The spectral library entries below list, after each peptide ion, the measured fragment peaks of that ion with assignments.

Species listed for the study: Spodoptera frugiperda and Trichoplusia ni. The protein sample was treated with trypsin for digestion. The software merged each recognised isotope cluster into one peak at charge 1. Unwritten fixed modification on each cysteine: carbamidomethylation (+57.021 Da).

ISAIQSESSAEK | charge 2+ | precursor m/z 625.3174
[129.102, 8%] <y1-H2O>
[140.379, 6%]
[157.134, 11%]
[160.222, 7%]
[173.129, 15%] <a2>
[183.113, 31%] <b2-H2O>
[184.888, 8%]
[201.125, 10%] <b2>
[240.133, 8%]
[254.150, 70%] <b3-H2O>
[272.161, 28%] <b3>
[277.174, 6%]
[521.254, 12%] <y5>
[650.301, 12%] <y6>
[737.332, 60%] <y7>
[848.363, 40%] <y8-NH3>
[865.396, 100%] <y8>
[978.479, 26%] <y9>
[1049.512, 51%] <y10>
[1136.542, 36%] <y11>
Assignment confidence: very strong, 99%

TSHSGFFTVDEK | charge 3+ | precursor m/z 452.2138
[120.081, 100%] <F immonium>
[129.102, 16%] <y1-H2O>
[130.086, 8%] <y1-NH3>
[136.076, 4%]
[143.082, 4%]
[147.113, 19%] <y1>
[155.081, 12%]
[161.091, 8%] <a2>
[171.077, 3%] <b2-H2O>
[173.092, 23%]
[173.129, 16%] <int. TV-CO>
[175.120, 17%]
[178.236, 10%]
[183.077, 10%]
[189.086, 4%] <b2>
[201.087, 3%]
[201.124, 7%] <int. TV>
[215.103, 7%] <int. VD>
[225.098, 8%] <int. SH>
[240.135, 9%]
[244.166, 12%]
[258.145, 35%] <y2-H2O>
[264.111, 3%]
[276.155, 42%] <y2>
[286.628, 3%]
[288.203, 30%]
[296.151, 3%] <y5^2>
[300.133, 3%] <b6-H2O^2>
[316.153, 4%] <int. TVD>
[326.144, 8%] <b3>
[335.137, 9%]
[353.147, 18%]
[368.674, 9%]
[371.156, 8%]
[379.140, 3%]
[391.183, 49%] <y3>
[401.196, 4%]
[401.287, 67%]
[413.179, 4%] <b4>
[419.707, 4%]
[420.228, 3%]
[429.189, 4%] <int. HSGF>
[466.233, 5%]
[470.199, 14%] <b5>
[490.252, 36%] <y4>
[514.372, 53%]
[550.303, 3%]
[563.824, 3%]
[572.248, 3%]
[581.252, 3%]
[586.290, 2%]
[589.274, 42%] <a6>
[591.299, 75%] <y5>
[599.258, 15%] <b6-H2O>
[615.421, 24%]
[617.270, 41%] <b6>
[659.411, 4%]
[666.432, 14%]
[691.323, 6%]
[702.449, 57%]
[720.355, 3%] <y6-H2O>
[738.367, 11%] <y6>
[764.336, 14%] <b7>
[770.381, 3%]
Assignment confidence: very strong, 99%